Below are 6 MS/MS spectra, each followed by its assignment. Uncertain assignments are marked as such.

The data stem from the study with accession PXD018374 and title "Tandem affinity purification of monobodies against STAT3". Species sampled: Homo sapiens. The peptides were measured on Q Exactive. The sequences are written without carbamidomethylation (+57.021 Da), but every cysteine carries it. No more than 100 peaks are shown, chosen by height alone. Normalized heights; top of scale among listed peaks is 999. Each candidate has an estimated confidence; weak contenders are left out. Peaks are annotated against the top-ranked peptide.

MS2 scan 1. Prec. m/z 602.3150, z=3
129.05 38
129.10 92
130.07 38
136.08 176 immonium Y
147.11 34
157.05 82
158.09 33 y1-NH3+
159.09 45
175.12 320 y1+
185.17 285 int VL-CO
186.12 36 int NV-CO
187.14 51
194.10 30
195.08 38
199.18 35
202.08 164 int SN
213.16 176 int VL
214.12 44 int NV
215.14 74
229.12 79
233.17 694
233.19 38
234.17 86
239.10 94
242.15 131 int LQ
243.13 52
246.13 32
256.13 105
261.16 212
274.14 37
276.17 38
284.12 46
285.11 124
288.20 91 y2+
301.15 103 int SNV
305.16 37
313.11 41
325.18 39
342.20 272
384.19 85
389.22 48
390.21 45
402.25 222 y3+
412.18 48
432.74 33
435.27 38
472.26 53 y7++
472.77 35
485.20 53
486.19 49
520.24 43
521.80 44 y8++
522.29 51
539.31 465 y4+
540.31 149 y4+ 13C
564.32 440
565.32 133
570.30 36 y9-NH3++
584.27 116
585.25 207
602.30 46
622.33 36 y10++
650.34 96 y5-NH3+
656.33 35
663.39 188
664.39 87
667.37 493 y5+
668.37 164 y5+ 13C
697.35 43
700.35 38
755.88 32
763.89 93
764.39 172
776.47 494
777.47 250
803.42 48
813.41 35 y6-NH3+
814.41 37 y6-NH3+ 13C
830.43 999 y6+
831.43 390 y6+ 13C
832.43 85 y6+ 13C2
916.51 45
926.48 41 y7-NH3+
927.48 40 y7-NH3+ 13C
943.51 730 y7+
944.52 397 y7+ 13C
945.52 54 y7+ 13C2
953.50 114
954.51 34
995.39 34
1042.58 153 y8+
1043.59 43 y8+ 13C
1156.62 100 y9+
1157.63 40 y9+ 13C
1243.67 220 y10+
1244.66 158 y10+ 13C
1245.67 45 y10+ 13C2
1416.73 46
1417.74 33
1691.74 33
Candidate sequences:
1) [+42.0106]-FLQESNVLYQHNLR with an M+2 precursor (prob. 0.99)
Formula: C81H123N23O24

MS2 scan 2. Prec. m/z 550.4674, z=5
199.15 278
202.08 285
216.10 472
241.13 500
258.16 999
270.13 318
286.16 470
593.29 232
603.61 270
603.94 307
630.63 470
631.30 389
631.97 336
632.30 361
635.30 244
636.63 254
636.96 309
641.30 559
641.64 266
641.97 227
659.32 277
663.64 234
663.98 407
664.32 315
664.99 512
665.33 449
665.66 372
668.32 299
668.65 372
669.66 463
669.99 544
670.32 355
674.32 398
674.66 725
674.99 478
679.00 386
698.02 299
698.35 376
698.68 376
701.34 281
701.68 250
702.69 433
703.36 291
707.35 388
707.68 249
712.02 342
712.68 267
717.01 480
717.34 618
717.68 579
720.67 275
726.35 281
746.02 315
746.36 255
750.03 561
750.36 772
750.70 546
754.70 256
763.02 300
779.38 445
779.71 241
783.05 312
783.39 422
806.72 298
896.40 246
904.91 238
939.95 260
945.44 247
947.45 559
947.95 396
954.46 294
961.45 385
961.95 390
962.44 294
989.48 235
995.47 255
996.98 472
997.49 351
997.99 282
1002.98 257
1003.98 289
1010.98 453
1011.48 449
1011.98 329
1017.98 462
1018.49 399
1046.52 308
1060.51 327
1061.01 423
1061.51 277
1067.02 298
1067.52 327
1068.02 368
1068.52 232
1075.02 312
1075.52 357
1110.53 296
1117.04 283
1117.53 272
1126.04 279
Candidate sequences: no confident match

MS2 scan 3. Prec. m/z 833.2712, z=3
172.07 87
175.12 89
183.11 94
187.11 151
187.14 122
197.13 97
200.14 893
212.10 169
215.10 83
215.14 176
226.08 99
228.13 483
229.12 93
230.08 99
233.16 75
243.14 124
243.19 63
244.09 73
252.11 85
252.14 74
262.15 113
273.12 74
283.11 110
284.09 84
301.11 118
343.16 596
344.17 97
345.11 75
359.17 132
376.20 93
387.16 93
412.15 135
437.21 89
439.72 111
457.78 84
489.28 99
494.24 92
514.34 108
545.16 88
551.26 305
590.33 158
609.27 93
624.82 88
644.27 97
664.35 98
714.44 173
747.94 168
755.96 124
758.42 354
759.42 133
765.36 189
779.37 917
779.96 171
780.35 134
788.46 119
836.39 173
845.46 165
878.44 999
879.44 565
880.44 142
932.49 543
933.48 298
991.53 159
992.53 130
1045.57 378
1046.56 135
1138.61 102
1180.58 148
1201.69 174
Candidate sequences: none found

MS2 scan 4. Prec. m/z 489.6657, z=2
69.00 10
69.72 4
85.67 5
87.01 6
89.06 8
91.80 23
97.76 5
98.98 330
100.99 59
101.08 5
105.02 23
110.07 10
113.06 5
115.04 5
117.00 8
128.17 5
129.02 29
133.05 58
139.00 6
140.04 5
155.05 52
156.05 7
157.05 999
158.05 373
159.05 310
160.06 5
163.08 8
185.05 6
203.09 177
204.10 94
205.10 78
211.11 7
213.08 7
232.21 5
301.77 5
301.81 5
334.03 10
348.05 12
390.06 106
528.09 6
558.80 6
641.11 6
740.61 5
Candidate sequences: not identified

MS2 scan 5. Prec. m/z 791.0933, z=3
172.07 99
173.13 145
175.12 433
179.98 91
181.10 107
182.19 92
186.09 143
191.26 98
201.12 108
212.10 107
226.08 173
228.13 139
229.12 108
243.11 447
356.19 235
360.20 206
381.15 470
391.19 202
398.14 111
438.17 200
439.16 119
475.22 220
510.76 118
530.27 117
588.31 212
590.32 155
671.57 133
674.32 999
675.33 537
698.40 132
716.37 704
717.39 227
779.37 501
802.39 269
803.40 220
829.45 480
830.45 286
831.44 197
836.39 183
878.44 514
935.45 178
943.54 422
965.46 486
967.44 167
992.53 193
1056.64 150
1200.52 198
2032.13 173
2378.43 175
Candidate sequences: no peptide assigned

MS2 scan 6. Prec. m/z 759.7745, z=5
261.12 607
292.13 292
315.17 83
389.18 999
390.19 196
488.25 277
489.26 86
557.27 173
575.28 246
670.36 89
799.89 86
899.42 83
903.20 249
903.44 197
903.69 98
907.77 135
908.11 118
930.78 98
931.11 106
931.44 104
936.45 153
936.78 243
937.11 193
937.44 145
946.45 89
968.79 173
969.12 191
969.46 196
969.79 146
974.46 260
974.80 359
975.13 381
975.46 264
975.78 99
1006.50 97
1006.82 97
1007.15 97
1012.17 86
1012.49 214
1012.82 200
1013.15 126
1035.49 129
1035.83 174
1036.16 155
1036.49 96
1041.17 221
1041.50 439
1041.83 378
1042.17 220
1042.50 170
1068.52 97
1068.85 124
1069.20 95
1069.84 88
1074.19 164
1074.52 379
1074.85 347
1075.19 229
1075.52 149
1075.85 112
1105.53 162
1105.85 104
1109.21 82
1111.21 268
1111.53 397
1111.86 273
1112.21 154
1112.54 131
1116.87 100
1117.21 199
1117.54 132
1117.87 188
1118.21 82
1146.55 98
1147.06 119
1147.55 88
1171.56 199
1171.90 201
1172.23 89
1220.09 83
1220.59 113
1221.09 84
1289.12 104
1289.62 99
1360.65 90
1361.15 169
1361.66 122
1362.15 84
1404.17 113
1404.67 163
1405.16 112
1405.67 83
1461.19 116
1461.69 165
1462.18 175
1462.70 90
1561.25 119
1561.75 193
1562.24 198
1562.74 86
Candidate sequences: no reliable match